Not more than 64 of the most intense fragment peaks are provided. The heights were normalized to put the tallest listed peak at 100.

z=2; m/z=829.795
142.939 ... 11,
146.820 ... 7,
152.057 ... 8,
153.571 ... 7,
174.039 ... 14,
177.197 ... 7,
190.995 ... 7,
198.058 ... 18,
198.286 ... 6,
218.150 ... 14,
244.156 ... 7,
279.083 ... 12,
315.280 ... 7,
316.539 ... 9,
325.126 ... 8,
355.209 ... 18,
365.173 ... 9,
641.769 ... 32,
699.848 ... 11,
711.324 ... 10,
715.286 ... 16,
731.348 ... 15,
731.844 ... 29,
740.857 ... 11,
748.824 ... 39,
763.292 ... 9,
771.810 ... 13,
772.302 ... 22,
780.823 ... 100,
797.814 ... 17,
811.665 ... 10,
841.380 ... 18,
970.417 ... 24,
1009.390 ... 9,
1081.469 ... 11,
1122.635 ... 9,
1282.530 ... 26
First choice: unidentified

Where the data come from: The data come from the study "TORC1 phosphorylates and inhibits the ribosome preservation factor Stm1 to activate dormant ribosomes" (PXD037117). Organisms in this study: Saccharomyces cerevisiae and Homo sapiens. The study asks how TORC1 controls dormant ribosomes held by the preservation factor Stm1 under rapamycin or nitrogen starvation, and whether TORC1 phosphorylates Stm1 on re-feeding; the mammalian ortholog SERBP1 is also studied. The sample: extract: phosphopeptides (Fe(III)-IMAC enrichment). Mass spectrometer used: Orbitrap Fusion Lumos.